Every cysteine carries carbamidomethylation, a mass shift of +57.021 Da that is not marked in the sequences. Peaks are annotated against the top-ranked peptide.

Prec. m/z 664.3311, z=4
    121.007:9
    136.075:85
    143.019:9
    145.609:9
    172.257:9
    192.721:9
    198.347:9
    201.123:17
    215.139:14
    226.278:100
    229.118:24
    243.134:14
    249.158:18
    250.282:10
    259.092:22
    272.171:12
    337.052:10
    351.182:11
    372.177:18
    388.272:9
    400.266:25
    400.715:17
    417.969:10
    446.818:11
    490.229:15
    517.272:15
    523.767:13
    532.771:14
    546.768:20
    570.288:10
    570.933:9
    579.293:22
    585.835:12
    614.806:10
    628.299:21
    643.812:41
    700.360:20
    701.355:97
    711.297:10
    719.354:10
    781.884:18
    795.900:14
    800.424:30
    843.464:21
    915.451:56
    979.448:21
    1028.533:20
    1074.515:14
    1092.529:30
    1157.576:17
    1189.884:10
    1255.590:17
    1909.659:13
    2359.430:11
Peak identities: y2 +PR (272.171), y3 +K (400.266), y6 +GED (701.355), y6++ (351.182), y7 +V (800.424), y7++ (400.715), y8 +D (915.451), y9 +I (1028.533), y10 +E (1157.576), y10++ (579.293), y11++ +E (643.812), y12++ +L (700.360), y13++ +Y (781.884), b2 +ID (229.118), b9 (979.448), b9++ (490.229), b10 +L (1092.529), b10++ (546.768), b11 +Y (1255.590), b11++ (628.299), y10-H2O++ (570.288), b10-H2O (1074.515), a2 (201.123), internal LE-CO (215.139), internal LE (243.134), internal EE (259.092), internal LEE (372.177), Y immonium (136.075)
ID: IDKHPN[Deamidated]ADSLYLEEIDVGEDKPR (confidence 85%)
PTMs: deamidation on N6
Chemical formula: C115H180N30O42
Theoretical neutral mass: 2653.2871 Da
Intensity explained: 65%
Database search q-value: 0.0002
Protein match: tRNA-binding domain-containing protein (CHLRE_03g145967v5, A0A2K3DVD7)
Residues: 296-318
Protein's organism: Chlamydomonas reinhardtii
Measured neutral mass: 2653.295 Da

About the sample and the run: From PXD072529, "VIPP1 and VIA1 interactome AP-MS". The study covers Synechocystis sp. PCC 6803 and Chlamydomonas reinhardtii. Conditions of this sample: extract: co-immunoprecipitation eluate, in-gel trypsin digest. Protease: trypsin. These are HCD spectra.